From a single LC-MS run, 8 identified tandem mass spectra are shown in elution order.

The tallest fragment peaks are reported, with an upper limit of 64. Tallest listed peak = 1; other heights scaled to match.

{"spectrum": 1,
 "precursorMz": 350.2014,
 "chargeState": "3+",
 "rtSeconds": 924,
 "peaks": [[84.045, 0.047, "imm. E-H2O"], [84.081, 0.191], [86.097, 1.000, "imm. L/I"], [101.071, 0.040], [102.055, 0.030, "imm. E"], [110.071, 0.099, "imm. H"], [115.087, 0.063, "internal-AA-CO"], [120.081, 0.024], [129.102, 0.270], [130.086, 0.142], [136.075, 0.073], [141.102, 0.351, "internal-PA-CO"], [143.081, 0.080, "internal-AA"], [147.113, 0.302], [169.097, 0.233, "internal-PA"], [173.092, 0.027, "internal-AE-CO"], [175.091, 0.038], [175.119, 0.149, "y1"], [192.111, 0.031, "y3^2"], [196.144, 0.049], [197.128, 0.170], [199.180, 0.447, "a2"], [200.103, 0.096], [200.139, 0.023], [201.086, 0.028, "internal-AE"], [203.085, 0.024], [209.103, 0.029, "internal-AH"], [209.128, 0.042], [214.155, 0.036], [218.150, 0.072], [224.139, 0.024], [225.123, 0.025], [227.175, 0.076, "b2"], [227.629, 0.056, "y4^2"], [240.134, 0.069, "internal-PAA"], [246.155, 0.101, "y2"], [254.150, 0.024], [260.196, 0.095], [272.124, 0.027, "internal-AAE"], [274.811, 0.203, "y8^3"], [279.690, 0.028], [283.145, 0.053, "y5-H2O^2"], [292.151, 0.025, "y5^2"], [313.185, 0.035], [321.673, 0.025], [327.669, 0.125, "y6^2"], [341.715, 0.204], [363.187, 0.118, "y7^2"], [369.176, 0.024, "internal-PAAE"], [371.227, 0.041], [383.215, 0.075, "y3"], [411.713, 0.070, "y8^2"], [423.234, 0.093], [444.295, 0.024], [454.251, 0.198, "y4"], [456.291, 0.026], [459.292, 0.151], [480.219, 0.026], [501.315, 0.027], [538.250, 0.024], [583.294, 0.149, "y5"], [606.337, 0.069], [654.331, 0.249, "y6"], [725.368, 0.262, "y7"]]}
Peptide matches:
1) LLPAAEAHAR (0.99)
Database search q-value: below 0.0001; Protein match: Tripartite motif-containing protein 72 (Trim72, A0JPQ4); Location: 119-128; Observed mass: 1047.582 Da

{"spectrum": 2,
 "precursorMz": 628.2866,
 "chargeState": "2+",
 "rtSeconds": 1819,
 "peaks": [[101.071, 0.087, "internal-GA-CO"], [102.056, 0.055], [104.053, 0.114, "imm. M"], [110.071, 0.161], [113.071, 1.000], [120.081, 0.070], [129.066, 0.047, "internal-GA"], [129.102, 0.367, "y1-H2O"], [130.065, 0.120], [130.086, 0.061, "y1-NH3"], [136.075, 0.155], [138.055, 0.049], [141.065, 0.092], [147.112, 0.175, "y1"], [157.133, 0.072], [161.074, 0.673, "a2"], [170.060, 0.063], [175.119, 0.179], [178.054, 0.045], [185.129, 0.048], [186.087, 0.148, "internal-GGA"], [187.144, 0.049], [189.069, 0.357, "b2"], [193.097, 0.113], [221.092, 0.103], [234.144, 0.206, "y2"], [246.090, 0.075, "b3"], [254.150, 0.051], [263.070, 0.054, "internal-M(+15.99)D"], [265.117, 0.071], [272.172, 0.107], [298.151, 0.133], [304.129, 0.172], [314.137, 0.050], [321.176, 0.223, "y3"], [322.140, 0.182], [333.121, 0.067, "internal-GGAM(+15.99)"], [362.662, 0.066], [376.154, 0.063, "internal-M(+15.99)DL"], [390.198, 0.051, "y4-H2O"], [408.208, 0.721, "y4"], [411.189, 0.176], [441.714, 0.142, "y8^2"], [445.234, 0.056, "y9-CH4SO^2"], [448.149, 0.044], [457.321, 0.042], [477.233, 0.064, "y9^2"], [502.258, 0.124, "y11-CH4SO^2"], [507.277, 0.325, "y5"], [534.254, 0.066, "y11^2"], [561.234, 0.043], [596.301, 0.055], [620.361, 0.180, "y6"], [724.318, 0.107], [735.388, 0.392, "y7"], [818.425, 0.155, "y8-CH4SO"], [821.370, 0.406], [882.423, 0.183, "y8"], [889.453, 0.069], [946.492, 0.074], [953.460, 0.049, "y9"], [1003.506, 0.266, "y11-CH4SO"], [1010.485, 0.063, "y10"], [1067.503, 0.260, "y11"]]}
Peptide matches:
1) GMGGAM(+15.99)DLVSSSK (0.99)
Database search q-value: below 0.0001; Protein match: Succinyl-CoA:3-ketoacid coenzyme A transferase 1, mitochondrial (Oxct1, B2GV06); Location: 422-434; Observed mass: 1254.559 Da

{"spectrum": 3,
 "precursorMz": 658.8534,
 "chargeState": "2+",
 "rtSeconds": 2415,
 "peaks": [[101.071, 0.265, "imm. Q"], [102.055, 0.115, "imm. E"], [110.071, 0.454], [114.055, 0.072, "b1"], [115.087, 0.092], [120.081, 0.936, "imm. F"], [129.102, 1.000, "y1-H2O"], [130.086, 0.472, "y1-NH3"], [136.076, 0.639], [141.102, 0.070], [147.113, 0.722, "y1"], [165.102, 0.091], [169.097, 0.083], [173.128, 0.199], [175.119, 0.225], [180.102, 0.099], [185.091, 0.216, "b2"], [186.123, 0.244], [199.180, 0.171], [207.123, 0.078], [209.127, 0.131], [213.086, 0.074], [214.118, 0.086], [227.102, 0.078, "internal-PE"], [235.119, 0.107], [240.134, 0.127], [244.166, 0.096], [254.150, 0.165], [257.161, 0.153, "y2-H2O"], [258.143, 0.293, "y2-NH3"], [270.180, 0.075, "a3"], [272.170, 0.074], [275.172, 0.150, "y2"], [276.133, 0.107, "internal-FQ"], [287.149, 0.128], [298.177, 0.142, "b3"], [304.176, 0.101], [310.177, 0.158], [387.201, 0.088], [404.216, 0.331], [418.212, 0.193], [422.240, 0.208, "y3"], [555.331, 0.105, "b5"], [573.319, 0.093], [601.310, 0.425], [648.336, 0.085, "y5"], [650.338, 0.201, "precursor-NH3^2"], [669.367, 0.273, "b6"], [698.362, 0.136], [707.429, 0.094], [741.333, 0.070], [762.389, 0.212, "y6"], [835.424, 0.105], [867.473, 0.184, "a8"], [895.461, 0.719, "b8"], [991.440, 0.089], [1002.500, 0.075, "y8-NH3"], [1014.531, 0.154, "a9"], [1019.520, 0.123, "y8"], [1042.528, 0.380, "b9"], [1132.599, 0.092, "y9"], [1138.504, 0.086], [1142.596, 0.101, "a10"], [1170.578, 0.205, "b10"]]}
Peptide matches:
1) (+42.01)-AALTRNPEFQK (0.99)
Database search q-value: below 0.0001; Protein match: Glucose-6-phosphate isomerase (Gpi, Q6P6V0); Location: 2-12; Observed mass: 1315.692 Da

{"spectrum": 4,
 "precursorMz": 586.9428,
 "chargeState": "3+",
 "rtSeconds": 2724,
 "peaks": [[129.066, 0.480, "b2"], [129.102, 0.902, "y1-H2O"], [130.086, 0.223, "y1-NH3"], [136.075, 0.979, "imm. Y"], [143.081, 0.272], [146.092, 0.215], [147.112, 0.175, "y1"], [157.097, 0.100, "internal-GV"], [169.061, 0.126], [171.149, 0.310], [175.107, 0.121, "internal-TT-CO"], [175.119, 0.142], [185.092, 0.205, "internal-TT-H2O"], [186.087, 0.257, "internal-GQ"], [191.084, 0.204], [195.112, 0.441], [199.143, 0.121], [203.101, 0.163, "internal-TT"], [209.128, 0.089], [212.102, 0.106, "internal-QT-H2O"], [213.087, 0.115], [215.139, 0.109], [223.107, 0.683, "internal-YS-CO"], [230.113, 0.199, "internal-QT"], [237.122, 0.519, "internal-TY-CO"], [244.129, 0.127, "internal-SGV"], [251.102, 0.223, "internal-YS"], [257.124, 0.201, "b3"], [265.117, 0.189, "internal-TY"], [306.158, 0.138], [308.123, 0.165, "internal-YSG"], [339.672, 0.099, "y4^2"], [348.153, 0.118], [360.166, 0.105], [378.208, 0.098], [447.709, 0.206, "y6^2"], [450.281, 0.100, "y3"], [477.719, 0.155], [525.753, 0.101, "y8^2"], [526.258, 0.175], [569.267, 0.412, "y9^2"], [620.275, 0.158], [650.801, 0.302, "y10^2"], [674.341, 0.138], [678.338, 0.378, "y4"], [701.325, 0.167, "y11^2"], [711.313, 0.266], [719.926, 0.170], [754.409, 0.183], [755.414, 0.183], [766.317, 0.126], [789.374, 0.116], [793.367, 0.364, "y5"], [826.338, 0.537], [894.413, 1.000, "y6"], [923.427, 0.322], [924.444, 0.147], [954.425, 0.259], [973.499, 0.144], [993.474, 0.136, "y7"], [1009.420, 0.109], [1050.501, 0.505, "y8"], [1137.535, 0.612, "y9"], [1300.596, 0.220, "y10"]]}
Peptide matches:
1) AGQTTYSGVTDC(+125.05)FRK (0.99)
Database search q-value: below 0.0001; Protein match: Electrogenic aspartate/glutamate antiporter SLC25A13, mitochondrial (Slc25a13, F1LZW6); Location: 555-569; Observed mass: 1757.807 Da

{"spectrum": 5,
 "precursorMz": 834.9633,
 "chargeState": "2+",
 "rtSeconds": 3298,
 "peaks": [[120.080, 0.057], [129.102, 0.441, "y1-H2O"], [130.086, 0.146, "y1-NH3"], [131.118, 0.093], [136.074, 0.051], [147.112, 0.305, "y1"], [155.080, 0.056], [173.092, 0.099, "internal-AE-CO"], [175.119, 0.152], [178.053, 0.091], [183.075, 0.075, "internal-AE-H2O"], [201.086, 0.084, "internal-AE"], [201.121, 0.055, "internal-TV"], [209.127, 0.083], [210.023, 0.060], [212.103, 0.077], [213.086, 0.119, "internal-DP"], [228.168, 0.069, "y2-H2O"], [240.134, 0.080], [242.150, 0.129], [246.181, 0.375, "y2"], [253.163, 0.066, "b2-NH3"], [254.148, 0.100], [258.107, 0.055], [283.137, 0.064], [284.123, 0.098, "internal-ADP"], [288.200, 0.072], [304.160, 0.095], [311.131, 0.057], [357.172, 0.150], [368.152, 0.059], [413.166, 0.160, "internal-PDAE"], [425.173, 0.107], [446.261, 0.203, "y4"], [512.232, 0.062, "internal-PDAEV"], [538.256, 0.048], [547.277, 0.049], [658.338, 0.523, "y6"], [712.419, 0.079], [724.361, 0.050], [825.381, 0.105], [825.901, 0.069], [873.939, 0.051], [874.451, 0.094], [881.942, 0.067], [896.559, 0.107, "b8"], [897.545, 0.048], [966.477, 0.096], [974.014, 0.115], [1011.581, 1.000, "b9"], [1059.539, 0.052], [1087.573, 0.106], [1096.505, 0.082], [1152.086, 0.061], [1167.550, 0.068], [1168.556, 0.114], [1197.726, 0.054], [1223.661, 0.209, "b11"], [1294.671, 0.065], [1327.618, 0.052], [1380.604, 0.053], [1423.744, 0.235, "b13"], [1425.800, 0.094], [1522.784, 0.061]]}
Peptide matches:
1) IRLTVELADPDAEVK (0.90)
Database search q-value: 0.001; Protein match: Myosin-binding protein C, cardiac-type (Mybpc3, P56741); Location: 382-396; Observed mass: 1667.912 Da

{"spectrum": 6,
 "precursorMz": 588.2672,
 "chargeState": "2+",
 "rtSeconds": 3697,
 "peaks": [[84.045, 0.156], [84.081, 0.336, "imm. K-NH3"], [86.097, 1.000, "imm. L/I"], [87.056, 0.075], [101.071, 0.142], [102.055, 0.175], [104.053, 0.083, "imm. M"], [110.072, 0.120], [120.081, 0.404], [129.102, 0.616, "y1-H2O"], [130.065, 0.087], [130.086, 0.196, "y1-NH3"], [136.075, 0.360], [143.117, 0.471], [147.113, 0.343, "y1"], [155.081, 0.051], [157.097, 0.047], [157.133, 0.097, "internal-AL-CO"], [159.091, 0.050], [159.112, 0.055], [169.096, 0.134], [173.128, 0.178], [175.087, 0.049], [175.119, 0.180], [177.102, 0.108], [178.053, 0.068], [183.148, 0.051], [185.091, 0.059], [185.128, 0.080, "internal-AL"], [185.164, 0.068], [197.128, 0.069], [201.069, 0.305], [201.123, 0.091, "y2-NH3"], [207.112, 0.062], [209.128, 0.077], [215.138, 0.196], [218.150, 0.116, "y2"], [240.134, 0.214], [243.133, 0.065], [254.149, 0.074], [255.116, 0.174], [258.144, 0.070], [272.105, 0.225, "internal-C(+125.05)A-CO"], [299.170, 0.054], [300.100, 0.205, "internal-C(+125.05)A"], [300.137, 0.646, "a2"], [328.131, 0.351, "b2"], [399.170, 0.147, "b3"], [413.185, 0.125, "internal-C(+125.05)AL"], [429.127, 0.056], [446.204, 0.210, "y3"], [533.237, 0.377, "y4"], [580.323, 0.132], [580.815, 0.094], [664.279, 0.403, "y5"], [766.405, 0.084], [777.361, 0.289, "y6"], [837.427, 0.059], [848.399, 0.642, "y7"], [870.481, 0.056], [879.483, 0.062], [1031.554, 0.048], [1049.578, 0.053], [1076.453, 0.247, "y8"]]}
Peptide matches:
1) VC(+125.05)ALMSC(+125.05)AK (0.99)
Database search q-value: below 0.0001; Observed mass: 1174.520 Da

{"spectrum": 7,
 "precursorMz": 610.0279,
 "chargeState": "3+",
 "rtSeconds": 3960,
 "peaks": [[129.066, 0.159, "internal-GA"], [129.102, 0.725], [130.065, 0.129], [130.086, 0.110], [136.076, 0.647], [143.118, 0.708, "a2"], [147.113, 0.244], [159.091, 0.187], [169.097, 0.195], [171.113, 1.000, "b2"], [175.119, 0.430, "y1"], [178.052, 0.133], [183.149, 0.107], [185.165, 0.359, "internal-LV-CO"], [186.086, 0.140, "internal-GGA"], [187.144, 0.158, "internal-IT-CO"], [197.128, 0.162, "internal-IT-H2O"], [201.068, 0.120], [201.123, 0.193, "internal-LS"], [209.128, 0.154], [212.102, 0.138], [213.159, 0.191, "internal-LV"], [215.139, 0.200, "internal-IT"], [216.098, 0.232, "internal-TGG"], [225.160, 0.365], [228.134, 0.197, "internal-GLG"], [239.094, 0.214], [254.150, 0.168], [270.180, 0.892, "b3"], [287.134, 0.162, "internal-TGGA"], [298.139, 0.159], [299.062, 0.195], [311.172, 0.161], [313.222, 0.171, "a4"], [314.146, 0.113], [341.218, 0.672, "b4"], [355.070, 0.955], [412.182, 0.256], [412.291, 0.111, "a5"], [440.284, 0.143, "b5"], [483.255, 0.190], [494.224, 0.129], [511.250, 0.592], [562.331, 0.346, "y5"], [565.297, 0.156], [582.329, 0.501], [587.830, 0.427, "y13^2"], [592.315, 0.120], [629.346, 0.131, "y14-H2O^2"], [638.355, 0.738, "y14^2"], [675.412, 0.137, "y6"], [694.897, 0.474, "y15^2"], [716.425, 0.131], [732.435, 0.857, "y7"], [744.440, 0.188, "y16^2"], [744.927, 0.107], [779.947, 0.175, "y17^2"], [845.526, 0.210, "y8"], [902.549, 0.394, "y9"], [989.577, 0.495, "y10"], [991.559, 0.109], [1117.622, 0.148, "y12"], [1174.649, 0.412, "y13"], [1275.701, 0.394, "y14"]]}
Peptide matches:
1) GLVAVITGGASGLGLSTAKR (0.99)
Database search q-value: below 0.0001; Protein match: 3-hydroxyacyl-CoA dehydrogenase type-2 (Hsd17b10, O70351); Location: 10-29; Observed mass: 1827.062 Da

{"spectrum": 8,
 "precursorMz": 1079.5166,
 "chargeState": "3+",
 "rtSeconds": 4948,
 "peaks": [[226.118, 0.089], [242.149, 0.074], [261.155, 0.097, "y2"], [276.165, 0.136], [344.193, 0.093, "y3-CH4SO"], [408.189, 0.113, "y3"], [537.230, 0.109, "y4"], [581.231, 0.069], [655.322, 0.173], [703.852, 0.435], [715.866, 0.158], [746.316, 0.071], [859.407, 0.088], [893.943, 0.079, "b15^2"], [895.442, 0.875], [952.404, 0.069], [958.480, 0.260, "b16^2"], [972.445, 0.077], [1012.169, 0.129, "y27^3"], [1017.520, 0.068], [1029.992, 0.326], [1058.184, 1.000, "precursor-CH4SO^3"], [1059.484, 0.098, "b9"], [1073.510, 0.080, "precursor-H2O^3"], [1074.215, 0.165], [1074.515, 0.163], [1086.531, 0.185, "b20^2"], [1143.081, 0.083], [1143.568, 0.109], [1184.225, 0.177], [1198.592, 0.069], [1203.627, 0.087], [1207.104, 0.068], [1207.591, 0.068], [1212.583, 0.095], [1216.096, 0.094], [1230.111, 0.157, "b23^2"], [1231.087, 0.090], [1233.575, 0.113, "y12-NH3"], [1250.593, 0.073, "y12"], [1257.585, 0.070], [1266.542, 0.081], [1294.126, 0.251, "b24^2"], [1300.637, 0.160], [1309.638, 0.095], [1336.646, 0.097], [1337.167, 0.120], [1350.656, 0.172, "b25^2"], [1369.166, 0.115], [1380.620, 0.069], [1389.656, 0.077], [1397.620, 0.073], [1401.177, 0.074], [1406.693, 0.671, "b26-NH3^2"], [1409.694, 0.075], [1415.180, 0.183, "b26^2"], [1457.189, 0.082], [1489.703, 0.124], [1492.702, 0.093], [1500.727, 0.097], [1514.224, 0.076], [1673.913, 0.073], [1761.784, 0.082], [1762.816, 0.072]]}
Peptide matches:
1) SDLSRELEEISERLEEAGGATSVQIEM(+15.99)NK (0.90)
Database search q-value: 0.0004; Observed mass: 3235.528 Da

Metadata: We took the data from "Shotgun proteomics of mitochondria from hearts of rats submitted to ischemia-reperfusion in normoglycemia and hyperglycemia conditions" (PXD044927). The sample was prepared from Rattus norvegicus. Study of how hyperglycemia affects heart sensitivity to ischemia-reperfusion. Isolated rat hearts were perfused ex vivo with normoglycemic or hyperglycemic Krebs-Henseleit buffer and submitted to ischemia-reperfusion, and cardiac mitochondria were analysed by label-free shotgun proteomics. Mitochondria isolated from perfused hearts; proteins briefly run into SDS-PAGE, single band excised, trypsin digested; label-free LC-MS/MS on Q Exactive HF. Proteins were cut into peptides with trypsin. The data come from Q Exactive HF.